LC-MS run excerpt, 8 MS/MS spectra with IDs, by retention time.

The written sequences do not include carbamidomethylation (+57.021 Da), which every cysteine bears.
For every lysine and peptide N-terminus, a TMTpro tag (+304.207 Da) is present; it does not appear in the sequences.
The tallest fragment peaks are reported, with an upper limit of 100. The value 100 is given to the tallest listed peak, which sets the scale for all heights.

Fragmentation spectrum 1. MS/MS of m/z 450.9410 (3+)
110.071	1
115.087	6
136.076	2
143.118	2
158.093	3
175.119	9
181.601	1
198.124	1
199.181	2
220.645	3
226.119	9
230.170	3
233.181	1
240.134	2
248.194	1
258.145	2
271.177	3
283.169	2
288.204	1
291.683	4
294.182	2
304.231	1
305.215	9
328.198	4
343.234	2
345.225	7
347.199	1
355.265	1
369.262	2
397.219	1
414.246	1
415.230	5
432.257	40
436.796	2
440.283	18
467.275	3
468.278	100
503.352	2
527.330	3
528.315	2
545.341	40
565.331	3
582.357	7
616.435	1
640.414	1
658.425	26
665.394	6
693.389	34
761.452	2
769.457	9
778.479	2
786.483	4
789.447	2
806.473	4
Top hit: YPQLLSGIR, 99%
Mass error: +1.5 ppm
Annotated peaks: Y immonium (136.08) | y1-NH3 (158.09) | y1 (175.12) | int. PQ-CO (198.12) | int. PQ (226.12) | int. LSG-H2O (240.13) | int. LSG (258.15) | y2-NH3 (271.18) | y2 (288.20) | whole tag (305.22) | y3-NH3 (328.20) | y3 (345.23) | y4-H2O (414.25) | y4-NH3 (415.23) | y4 (432.26) | a1 (440.28) | b1 (468.28) | y5-H2O (527.33) | y5-NH3 (528.32) | y5 (545.34) | b2 (565.33) | y6-H2O (640.41) | y6 (658.43) | a3 (665.39) | b3 (693.39) | y7-NH3 (769.46) | a4 (778.48) | y7 (786.48) | b4-NH3 (789.45) | b4 (806.47)

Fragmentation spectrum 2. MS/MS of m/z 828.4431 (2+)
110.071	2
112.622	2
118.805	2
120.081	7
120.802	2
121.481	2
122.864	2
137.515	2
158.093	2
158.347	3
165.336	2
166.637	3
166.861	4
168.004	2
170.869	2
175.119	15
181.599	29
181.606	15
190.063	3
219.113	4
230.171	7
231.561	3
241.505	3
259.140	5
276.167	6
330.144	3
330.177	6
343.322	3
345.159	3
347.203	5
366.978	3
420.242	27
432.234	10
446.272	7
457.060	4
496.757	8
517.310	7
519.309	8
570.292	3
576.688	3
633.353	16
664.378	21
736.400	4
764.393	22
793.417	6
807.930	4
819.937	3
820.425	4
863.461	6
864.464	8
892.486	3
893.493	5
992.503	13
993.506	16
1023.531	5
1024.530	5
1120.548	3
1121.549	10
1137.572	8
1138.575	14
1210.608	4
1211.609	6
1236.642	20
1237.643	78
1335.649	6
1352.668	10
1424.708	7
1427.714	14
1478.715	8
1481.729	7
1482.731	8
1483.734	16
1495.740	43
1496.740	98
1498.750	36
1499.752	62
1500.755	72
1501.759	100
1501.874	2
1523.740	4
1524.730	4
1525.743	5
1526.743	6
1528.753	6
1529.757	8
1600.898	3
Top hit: DVNMVEFAVATR, 99%
Mass error: +2.6 ppm
Annotated peaks: F immonium (120.08) | y1-NH3 (158.09) | y1 (175.12) | y2-NH3 (259.14) | y2 (276.17) | y3-NH3 (330.18) | int. VNM (345.16) | y3 (347.20) | b1 (420.24) | y4 (446.27) | y5 (517.31) | b2 (519.31) | b3 (633.35) | y6 (664.38) | a4 (736.40) | b4 (764.39) | y7 (793.42) | b5 (863.46) | y8 (892.49) | b6 (992.50) | b6+i (993.51) | y9 (1023.53) | y9+i (1024.53) | y10-NH3 (1120.55) | y10 (1137.57) | b8 (1210.61) | y11 (1236.64)

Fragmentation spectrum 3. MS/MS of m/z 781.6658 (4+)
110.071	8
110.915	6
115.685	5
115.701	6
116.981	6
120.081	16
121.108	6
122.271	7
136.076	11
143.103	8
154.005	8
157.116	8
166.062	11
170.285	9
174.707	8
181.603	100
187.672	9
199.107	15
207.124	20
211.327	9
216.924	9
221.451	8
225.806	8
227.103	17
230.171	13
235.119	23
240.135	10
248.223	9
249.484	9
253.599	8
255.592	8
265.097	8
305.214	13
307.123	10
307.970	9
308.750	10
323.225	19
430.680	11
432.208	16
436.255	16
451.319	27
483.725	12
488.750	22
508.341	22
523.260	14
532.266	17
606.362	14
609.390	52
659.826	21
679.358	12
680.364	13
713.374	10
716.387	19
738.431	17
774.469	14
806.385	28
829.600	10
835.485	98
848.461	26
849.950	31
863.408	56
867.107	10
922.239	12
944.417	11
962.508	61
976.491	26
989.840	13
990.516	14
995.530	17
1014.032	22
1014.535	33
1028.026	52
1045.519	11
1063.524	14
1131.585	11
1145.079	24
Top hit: MVAGANFYIVGRDPAGMPHPETGK, 99%
Mass error: +1.6 ppm
Annotated peaks: H immonium (110.07) | F immonium (120.08) | Y immonium (136.08) | whole tag (305.21) | b1 (436.26) | y1 (451.32) | y2 (508.34) | b3 (606.36) | y3 (609.39) | y11²⁺ (713.37) | y4 (738.43) | y5 (835.49) | b6 (848.46) | b13²⁺ (849.95) | b16²⁺ (962.51) | b7 (995.53) | b17²⁺ (1028.03) | b19²⁺ (1145.08)

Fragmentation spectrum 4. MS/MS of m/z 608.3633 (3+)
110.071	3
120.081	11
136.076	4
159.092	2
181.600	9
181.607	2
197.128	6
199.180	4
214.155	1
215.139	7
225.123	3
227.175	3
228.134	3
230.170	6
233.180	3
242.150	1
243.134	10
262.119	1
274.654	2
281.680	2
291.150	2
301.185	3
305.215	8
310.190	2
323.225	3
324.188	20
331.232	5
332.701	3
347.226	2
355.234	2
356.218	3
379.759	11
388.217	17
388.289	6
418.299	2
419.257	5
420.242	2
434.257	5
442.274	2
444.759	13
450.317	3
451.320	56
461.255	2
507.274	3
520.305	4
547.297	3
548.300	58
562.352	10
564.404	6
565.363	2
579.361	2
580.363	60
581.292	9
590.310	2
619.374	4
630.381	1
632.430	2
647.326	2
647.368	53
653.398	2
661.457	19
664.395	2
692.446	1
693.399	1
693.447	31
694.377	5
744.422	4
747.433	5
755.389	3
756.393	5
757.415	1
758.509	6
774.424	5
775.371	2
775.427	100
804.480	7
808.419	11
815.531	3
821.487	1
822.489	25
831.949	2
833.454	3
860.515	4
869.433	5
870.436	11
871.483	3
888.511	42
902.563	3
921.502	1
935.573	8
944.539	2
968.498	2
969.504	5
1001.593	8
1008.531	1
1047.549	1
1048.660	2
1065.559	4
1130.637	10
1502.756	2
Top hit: NEVQLLEIEK, 99%
Mass error: -0.9 ppm
Annotated peaks: int. LL-CO (199.18) | int. QL-CO (214.16) | int. LE-CO (215.14) | int. LE-H2O (225.12) | int. LL (227.18) | int. VQ (228.13) | int. QL (242.15) | int. LE (243.13) | y2-H2O²⁺ (281.68) | whole tag (305.22) | y3²⁺ (347.23) | int. QLL (355.23) | int. LLE (356.22) | b1 (419.26) | y1 (451.32) | a2 (520.31) | b2 (548.30) | y2-H2O (562.35) | y2 (580.36) | a3 (619.37) | b3 (647.37) | y3 (693.45) | a4 (747.43) | b4-H2O (757.42) | b4 (775.43) | y4-H2O (804.48) | y4 (822.49) | a5 (860.52) | b5-NH3 (871.48) | b5 (888.51) | y5 (935.57) | b6 (1001.59) | y6 (1048.66) | b7 (1130.64)

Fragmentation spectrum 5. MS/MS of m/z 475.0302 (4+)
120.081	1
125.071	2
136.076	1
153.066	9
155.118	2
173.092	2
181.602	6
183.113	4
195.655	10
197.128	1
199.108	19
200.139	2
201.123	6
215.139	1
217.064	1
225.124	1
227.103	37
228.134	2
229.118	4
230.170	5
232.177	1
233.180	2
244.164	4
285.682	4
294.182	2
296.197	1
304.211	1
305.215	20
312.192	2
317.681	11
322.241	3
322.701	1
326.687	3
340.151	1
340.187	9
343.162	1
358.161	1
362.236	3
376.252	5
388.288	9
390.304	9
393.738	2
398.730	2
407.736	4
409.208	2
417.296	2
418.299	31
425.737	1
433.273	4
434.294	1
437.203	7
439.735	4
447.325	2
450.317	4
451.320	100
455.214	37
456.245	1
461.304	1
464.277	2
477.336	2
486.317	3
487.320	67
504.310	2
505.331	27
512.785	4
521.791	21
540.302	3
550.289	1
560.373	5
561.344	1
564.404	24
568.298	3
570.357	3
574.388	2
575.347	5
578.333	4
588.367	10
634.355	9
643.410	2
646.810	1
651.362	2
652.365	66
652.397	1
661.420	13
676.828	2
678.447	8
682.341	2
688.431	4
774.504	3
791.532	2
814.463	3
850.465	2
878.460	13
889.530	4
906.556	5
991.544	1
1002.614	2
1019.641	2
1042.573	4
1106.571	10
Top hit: ISM(ox)PEIDLNLK, 99%
Mass error: +1.6 ppm
Annotated peaks: int. PE-CO (199.11) | int. LN-CO (200.14) | int. ID-CO (201.12) | int. PE (227.10) | int. LN (228.13) | int. ID (229.12) | whole tag (305.22) | y8⁴⁺ (312.19) | int. EID-H2O (340.15) | int. PEI (340.19) | int. DLN (343.16) | int. EID (358.16) | a1 (390.30) | b1 (418.30) | y1-NH3 (434.29) | y1 (451.32) | int. PEID (455.21) | int. IDLN (456.25) | a2 (477.34) | b2-H2O (487.32) | b2 (505.33) | y2 (564.40) | int. PEIDL (568.30) | b3-CH4SO (588.37) | b3-H2O (634.36) | b3 (652.37) | y3-NH3 (661.42) | y3 (678.45) | int. PEIDLN (682.34) | y4-NH3 (774.50) | y4 (791.53) | b5-CH4SO (814.46) | a5 (850.47) | b5 (878.46) | y5-NH3 (889.53) | y5 (906.56) | b6 (991.54) | y6-NH3 (1002.61) | y6 (1019.64) | b7-CH4SO (1042.57) | b7 (1106.57)

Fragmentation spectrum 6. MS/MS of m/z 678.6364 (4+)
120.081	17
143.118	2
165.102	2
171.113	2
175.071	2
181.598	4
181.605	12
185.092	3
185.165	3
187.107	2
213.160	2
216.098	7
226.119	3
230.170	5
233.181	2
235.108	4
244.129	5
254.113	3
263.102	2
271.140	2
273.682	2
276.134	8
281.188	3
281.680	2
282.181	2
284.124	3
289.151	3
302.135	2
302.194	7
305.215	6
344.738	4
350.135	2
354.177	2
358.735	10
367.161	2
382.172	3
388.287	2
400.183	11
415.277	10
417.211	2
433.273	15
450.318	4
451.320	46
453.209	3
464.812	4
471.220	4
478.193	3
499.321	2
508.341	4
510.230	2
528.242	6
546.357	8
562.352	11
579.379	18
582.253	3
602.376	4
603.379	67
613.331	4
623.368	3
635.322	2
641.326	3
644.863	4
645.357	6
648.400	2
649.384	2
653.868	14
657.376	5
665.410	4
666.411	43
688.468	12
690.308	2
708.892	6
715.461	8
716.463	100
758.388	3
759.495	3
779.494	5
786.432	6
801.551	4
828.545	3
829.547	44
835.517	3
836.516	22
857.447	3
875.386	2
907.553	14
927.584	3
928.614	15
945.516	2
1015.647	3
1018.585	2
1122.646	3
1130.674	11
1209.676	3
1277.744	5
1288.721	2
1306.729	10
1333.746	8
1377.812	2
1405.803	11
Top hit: QLGIIVSDFQPSSQAGLSQK, 99%
Mass error: +0.5 ppm
Annotated peaks: F immonium (120.08) | int. LG-CO (143.12) | int. LG (171.11) | int. SS (175.07) | int. PS (185.09) | int. IV-CO (185.17) | int. VS (187.11) | int. IV (213.16) | int. SQ (216.10) | int. QP (226.12) | int. DF-CO (235.11) | int. DF (263.10) | int. FQ (276.13) | y2-NH3²⁺ (281.68) | int. VSD-H2O (284.12) | int. VSD (302.14) | whole tag (305.22) | int. SDF (350.14) | int. QPSS (400.18) | b1 (433.27) | y1 (451.32) | int. PSSQA (471.22) | int. SDFQ (478.19) | int. PSSQAG (528.24) | b2 (546.36) | y2-NH3 (562.35) | y2 (579.38) | b3 (603.38) | y10-H2O²⁺ (644.86) | y10-NH3²⁺ (645.36) | y3-H2O (648.40) | y3-NH3 (649.38) | y10²⁺ (653.87) | y3 (666.41) | a4 (688.47) | y11-H2O²⁺ (708.89) | b4 (716.46) | y4 (779.49) | a5 (801.55) | b5 (829.55) | y5 (836.52) | y6 (907.55) | b6 (928.61) | b7 (1015.65) | y7-NH3 (1018.59) | y8 (1122.65) | b8 (1130.67) | y9 (1209.68) | b9 (1277.74) | y10-H2O (1288.72) | y10 (1306.73) | a10 (1377.81) | b10 (1405.80)

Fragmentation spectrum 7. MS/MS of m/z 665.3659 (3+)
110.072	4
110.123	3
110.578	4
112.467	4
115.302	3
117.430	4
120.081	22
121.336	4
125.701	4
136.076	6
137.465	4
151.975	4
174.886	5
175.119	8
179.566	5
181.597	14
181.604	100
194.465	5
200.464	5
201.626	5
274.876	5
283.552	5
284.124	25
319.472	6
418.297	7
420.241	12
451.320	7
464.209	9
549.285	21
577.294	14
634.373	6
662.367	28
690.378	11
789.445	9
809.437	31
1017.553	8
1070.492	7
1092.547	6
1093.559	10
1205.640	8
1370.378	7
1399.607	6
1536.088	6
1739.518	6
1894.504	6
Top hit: DEIFPADLVLLSSDR, 99%
Mass error: +3.3 ppm
Annotated peaks: F immonium (120.08) | y1 (175.12) | int. PAD (284.12) | b1 (420.24) | y4 (464.21) | b2 (549.29) | y5 (577.29) | a3 (634.37) | b3 (662.37) | y6 (690.38) | y7 (789.45) | b4 (809.44) | y9 (1017.55) | b7 (1092.55) | b8 (1205.64)

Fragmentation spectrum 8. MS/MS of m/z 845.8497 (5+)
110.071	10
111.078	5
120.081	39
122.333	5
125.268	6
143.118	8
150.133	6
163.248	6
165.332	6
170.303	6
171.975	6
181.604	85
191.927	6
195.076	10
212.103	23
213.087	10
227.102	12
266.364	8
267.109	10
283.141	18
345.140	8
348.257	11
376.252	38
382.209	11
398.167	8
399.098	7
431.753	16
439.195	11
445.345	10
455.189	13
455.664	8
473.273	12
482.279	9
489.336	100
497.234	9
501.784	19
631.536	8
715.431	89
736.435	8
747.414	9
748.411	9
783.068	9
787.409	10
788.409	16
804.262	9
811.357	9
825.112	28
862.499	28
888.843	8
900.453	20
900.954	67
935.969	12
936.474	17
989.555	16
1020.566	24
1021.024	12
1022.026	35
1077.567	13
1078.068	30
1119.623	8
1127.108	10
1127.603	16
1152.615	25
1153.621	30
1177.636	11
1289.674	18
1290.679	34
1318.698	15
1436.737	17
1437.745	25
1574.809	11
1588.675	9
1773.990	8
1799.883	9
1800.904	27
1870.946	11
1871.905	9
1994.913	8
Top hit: ALPEFTGVQTQDPNAVVIGLAPEHFHYQLLNQAFR, 99%
Mass error: +0.9 ppm
Annotated peaks: H immonium (110.07) | F immonium (120.08) | int. PNA (283.14) | int. TQD (345.14) | a1 (348.26) | b1 (376.25) | int. PNAV (382.21) | int. DPNA (398.17) | int. QDPN (455.19) | b2 (489.34) | b4 (715.43) | y6 (748.41) | y12²⁺ (787.41) | int. PEHFHY (811.36) | b5 (862.50) | y14²⁺ (900.45) | y15²⁺ (935.97) | y15²⁺+i (936.47) | y8 (989.56) | b7 (1020.57) | y17²⁺ (1021.02) | y18²⁺ (1077.57) | y18²⁺+i (1078.07) | y19²⁺ (1127.11) | y19²⁺+i (1127.60) | y9 (1152.62) | y9+i (1153.62) | y10 (1289.67) | y11 (1436.74) | y11+i (1437.75) | b12-NH3 (1574.81) | y14 (1799.88) | y15 (1870.95)

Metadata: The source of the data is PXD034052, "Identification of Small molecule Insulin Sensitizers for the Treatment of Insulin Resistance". This sample is of Mus musculus origin. Recorded for this sample: multiplex: pooled TMTpro-16plex channels of mixed experimental conditions. The digestion used trypsin. Fragment spectra were generated by HCD and measured on Orbitrap Eclipse.